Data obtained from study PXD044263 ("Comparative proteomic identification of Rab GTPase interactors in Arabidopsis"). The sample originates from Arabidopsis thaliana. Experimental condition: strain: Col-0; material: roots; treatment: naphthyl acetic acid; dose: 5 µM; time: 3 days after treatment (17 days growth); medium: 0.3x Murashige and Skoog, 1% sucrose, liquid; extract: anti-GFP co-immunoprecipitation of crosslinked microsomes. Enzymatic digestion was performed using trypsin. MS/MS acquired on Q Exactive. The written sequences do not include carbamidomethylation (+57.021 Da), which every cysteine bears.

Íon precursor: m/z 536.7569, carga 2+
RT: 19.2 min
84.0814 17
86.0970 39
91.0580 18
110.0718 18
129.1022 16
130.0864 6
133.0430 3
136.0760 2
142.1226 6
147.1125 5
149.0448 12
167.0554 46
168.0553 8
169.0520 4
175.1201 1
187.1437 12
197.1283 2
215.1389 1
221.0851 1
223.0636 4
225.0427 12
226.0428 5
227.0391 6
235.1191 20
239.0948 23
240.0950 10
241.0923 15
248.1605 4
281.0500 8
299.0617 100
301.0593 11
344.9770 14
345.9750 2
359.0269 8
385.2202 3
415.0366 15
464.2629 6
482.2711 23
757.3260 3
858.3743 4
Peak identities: 147.11 (y1+ +K), 248.16 (y2+ +T), 385.22 (y3+ +H), 482.27 (y4+ +P), 757.33 (y6+ +CD), 858.37 (y7+ +T), 215.14 (b2+ +LT), 129.10 (y1-H2O+), 130.09 (y1-NH3+), 464.26 (y4-H2O+), 197.13 (b2-H2O+), 187.14 (a2+), 84.08 (immonium K-NH3), 86.10 (immonium L/I), 110.07 (immonium H), 133.04 (immonium C(cam))
Candidate peptides:
1. LTTCDPHTK (secure)
Chemical formula: C44H73N13O16S | Intensity explained: 32% | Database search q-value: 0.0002 | Observed mass: 1071.499 Da